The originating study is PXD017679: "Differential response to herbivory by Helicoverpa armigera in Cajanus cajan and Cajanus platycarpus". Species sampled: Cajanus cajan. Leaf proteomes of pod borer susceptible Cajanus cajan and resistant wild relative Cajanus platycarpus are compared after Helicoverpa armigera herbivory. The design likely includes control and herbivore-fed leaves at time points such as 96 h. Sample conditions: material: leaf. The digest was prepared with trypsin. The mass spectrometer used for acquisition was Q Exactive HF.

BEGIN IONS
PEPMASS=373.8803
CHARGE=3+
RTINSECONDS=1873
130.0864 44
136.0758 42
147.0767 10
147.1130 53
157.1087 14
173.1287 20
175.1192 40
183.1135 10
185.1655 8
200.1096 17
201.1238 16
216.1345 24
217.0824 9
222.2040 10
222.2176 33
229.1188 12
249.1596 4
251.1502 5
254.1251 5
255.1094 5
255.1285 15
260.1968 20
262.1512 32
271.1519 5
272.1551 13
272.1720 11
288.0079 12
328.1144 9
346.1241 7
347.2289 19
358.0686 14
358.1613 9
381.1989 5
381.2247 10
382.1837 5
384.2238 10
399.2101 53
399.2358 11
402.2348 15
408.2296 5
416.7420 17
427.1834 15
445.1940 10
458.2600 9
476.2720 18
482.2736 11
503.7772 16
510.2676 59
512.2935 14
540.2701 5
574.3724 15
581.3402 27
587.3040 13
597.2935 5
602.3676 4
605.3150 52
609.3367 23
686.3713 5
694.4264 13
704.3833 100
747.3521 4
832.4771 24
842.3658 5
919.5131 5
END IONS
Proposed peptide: ISSKVEESIK
Posterior probability: 99%
Formula: C48H86N12O18 | Calculated mass: 1118.6183 Da | Explained intensity: 44% | Cleavages seen: 9 of 9 | Protein match: Calvin cycle protein CP12 (KK1_001285, A0A151SJT4) | Residues: 59-68
Fragment assignments: {"130.0864": "y1-NH3", "147.1130": "y1", "173.1287": "a2", "183.1135": "b2-H2O", "201.1238": "b2", "249.1596": "b5-H2O++", "260.1968": "y2", "328.1144": "internal EES-H2O", "346.1241": "internal EES", "347.2289": "y3", "358.1613": "internal VEE", "402.2348": "internal SSKV", "408.2296": "y7-NH3++", "416.7420": "y7++", "445.1940": "internal VEES", "458.2600": "y4-H2O", "476.2720": "y4", "503.7772": "y9++", "587.3040": "y5-H2O", "605.3150": "y5", "686.3713": "y6-H2O", "704.3833": "y6", "832.4771": "y7", "919.5131": "y8"}